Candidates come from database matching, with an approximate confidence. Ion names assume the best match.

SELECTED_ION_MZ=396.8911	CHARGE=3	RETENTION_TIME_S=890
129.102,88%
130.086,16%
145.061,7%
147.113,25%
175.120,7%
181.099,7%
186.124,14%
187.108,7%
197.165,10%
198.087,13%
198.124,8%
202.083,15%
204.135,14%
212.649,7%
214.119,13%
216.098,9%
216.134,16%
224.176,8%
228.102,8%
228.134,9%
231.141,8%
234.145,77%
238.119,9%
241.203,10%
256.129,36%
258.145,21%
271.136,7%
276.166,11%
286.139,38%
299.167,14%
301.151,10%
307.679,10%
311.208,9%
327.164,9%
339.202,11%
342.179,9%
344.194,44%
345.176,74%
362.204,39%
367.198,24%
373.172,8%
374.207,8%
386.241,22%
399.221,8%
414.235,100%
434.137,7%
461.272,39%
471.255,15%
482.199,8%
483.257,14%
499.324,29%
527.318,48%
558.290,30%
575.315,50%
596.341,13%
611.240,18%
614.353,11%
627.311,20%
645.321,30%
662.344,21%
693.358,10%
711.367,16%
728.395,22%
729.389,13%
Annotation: b3 at 414.235; y1-H2O at 129.102; y2 at 234.145; y3-NH3 at 345.176; y5 at 575.315; b4 at 527.318; y3-H2O at 344.194; y3 at 362.204; y4 at 461.272; y6-NH3 at 645.321; y5-NH3 at 558.290; a4 at 499.324; y1 at 147.113; a3 at 386.241; b6 at 728.395; y6 at 662.344; b6-NH3 at 711.367; y1-NH3 at 130.086; y2-H2O at 216.134; int SN at 202.083; b5-NH3++ at 299.167; int NV-CO at 186.124; b5-H2O at 596.341; int NV at 214.119; int QS-H2O at 198.087; b5 at 614.353; int SNV at 301.151; b5++ at 307.679; int NVQ at 342.179; int QS at 216.098; int VQ at 228.134; y4++ at 231.141
Proposed peptide: K[Carbamidomethyl]LDLSNVQSK
Reliability: 0.30
Alternative assignments: KLD[Carbamidomethyl]LSNVQSK (0.30); [Carbamidomethyl]-KLDLSNVQSK (0.15)
Localization is not certain.
Precursor neutral mass: 1187.651 Da

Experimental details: Taxonomy: Homo sapiens. Sample details: treatment: GSK3 beta + SAPK4 (MAPK13) + CK1 delta kinases. The sample was digested using trypsin. Spectra were recorded on Orbitrap Exploris 480 using HCD fragmentation.